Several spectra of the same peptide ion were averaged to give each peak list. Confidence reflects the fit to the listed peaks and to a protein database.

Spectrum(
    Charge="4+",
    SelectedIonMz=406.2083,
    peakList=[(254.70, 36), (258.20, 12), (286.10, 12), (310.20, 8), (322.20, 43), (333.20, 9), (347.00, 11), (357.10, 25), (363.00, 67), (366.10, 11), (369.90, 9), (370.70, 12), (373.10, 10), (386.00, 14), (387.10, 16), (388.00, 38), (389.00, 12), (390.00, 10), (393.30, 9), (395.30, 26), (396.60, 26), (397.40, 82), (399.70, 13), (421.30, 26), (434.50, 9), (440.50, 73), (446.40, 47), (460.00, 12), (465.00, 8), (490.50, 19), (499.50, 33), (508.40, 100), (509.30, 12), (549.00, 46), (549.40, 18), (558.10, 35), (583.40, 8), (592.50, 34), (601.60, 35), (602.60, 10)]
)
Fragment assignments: 322.20 (y2) | 421.30 (y3) | 286.10 (b3) | 465.00 (b9++) | 310.20 (b9+++) | 558.10 (b11++) | 601.60 (b12++) | 258.20 (a3) | 508.40 (y4 or b10++)
Potential peptides:
  DGIPHGHITSVSVM[Oxidation]R | 0.90
Monoisotopic mass: 1620.8042 Da | Matched intensity: 27% | Backbone bonds with an ion: 5 of 14 | Source protein: N-terminal acetyltransferase A complex catalytic subunit ard1 (ard1, Q9UTI3) | Residues: 66-80 | Order not fixed by the main ion series: D1-I3, P4-T9, S10-V11, M14-R15

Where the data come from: The specimen is from Schizosaccharomyces pombe. Fragmentation | CID. The fragment scans are low resolution (about ±0.5 m/z).